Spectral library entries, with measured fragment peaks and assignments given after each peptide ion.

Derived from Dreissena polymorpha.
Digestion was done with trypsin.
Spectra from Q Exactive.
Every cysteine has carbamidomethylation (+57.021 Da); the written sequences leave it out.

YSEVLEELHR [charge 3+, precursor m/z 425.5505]
91.055	0.072
102.055	0.078 imm. E
110.071	0.093 imm. H
119.049	0.083
120.081	0.129
129.066	0.051
129.102	0.247
130.087	0.057
134.060	0.084
136.076	1.000 imm. Y
147.113	0.120
171.076	0.095
175.119	0.230 y1
178.086	0.084
183.113	0.054
185.165	0.402 VL-CO internal
189.087	0.161 SE-CO internal
201.123	0.107
204.134	0.094
213.159	0.073 VL internal
215.139	0.042
217.082	0.292 SE internal
223.107	0.117 a2
272.124	0.105
294.181	0.102
312.178	0.094 y2
316.150	0.075 SEV internal
343.161	0.073
365.218	0.077
388.227	0.090
432.246	0.047
521.312	0.063
550.295	0.073
554.304	0.165 y4
636.334	0.182
678.388	0.042
683.347	0.264 y5
735.400	0.055
796.430	0.236 y6
895.498	0.069 y7
Estimated confidence: 99%

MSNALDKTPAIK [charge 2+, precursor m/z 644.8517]
101.071	0.111
104.053	0.242 imm. M
110.072	0.392
127.087	0.132
129.102	1.000 y1-H2O
129.113	0.066
130.087	0.320 y1-NH3
136.076	0.320
146.063	0.115
147.113	0.575 y1
158.093	0.130 NA-CO internal
169.097	0.072 PA internal
173.128	0.058
175.119	0.545
186.087	0.064 NA internal
191.084	0.160 a2
202.083	0.055 SN internal
213.104	0.121
213.129	0.120
219.080	0.073 b2
226.118	0.072
240.135	0.066
242.150	0.121
260.197	0.123 y2
273.121	0.130 SNA internal
286.149	0.066
288.203	0.152
333.124	0.220 b3
404.159	0.173 b4
416.262	0.136
428.287	0.539 y4
529.333	0.073 y5
579.332	0.068 y11^2
613.837	0.112
623.813	0.065
657.427	0.161 y6
772.457	0.304 y7
861.416	0.128 b8
885.539	0.212 y8
1070.601	0.058
Estimated confidence: 99%

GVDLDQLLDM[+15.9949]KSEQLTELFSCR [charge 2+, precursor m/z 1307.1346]
201.124	0.119 DL-CO internal
204.086	0.257
229.118	0.102 DL internal
244.092	0.216 DQ internal
272.122	0.344 b3
357.174	0.225 LDQ internal
422.182	0.451 y3
569.245	0.538 y4
585.285	0.109
628.293	0.227 b6
682.334	0.505 y5
741.380	0.386 b7
811.383	0.292 y6
812.375	0.106
912.424	0.509 y7
1000.515	0.188
1025.521	0.438 y8
1026.509	0.199
1058.013	0.116
1153.562	0.469 y9
1266.613	0.104
1275.136	0.760 prec-CH4SO^2
1282.619	0.434 y10
1298.615	0.116 prec-NH3^2
1317.683	0.115
1318.669	0.102
1369.637	1.000 y11
1396.683	0.102
1497.739	0.482 y12
1498.723	0.307
1580.782	0.695 y13-CH4SO
1596.752	0.105
1644.762	0.280 y13
1695.802	0.590 y14-CH4SO
1696.785	0.459
1759.786	0.352 y14
1808.899	0.428
1809.874	0.446
1872.869	0.255 y15
1921.946	0.102
Estimated confidence: 99%

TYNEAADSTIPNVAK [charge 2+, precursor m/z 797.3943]
110.072	0.064
129.102	0.166 y1-H2O
130.086	0.048 y1-NH3
136.076	0.143 imm. Y
147.113	0.077 y1
175.119	0.068
200.139	0.080 y2-H2O
205.065	0.038
212.103	0.138 PN internal
212.998	0.072
216.098	0.072 NE-CO internal
218.150	0.061 y2
226.082	0.108 NE-H2O internal
228.135	0.088
237.123	0.455 a2
244.092	0.208 NE internal
265.118	0.170 b2
278.114	0.059 YN internal
297.118	0.052 NEA-H2O internal
311.171	0.227 PNV internal
315.130	0.138 NEA internal
317.218	0.063 y3
338.181	0.080
354.212	0.038
379.161	0.085 b3
382.209	0.099 PNVA internal
508.204	0.053 b4
511.289	0.054 y5-NH3
528.314	1.000 y5
641.397	0.060 y6
742.440	0.052 y7
829.476	0.122 y8
899.380	0.025
928.452	0.059
944.506	0.151 y9
998.444	0.047
1015.541	0.180 y10
1086.577	0.154 y11
1215.631	0.044 y12
1329.664	0.053 y13
Estimated confidence: 99%